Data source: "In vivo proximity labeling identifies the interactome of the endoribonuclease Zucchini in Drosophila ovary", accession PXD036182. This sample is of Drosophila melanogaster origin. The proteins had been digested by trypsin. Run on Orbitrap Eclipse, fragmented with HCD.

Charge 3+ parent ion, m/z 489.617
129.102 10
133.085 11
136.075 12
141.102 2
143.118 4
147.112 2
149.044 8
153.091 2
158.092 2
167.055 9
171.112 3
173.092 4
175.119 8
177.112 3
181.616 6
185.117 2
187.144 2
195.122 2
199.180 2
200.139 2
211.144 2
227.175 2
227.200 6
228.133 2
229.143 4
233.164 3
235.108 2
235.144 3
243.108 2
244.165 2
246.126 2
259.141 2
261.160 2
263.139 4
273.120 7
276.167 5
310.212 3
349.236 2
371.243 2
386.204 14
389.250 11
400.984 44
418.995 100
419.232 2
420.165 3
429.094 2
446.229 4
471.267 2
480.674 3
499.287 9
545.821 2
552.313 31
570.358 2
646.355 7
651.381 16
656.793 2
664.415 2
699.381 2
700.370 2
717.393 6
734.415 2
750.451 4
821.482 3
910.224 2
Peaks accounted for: 175.119 (y1 +R), 276.167 (y2 +T), 389.250 (y3 +L), 552.313 (y4 +Y), 651.381 (y5 +V), 750.451 (y6 +V), 821.482 (y7 +A), 273.120 (b2 +[Carbamidomethyl]-SQ), 386.204 (b3 +I), 499.287 (b4 +L), 646.355 (b5 +F), 717.393 (b6 +A), 158.092 (y1-NH3), 259.141 (y2-NH3), 371.243 (y3-H2O), 699.381 (b6-H2O), 700.370 (b6-NH3), 136.075 (Imm-Y)
Proposed sequence: [Carbamidomethyl]-SQILFAVVYLTR (confidence 75%)